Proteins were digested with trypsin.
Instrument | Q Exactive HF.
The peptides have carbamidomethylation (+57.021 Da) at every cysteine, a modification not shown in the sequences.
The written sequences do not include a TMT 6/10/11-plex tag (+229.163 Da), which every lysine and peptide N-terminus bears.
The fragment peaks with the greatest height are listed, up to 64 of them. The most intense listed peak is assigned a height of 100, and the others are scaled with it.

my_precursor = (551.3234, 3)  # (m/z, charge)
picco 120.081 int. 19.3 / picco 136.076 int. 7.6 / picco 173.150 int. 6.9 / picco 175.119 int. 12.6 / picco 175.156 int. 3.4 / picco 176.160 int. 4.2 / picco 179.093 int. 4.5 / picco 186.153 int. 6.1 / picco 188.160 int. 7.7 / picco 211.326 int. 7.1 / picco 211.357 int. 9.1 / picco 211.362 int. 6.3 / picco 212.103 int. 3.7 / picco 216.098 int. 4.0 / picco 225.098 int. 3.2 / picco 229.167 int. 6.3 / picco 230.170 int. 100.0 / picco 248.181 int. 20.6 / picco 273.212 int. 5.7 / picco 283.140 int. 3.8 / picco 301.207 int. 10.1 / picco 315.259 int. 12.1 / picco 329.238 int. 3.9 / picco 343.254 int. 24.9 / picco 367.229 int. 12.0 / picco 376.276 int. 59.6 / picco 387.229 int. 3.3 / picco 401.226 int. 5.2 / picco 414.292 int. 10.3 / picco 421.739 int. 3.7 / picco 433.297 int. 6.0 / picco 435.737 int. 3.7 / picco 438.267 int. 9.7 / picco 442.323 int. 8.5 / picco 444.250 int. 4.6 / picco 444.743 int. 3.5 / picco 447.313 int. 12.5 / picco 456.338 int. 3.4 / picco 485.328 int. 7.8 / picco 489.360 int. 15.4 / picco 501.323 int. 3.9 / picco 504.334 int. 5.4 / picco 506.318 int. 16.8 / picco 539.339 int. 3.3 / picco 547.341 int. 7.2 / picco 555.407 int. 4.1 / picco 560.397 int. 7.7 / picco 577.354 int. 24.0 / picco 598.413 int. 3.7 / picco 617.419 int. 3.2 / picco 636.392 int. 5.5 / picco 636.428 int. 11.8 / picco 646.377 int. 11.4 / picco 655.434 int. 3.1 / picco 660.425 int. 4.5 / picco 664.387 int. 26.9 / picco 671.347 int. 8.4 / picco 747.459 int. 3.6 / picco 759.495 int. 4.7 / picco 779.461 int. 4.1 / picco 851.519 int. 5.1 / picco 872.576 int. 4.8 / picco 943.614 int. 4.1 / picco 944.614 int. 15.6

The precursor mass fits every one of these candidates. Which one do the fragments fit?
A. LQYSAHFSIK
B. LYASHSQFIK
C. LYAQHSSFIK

B; LYASHSQFIK.

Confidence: 0.99
Ion assignments: imm F (120.08) | imm Y (136.08) | intact tag (230.17) | a1 (315.26) | b1 (343.25) | y1 (376.28) | b5++ (401.23) | b6-H2O++ (435.74) | b6++ (444.74) | y2 (489.36) | b2 (506.32) | b3 (577.35) | a4 (636.39) | y3 (636.43) | b4-H2O (646.38) | b4 (664.39) | y4-NH3 (747.46) | y5 (851.52)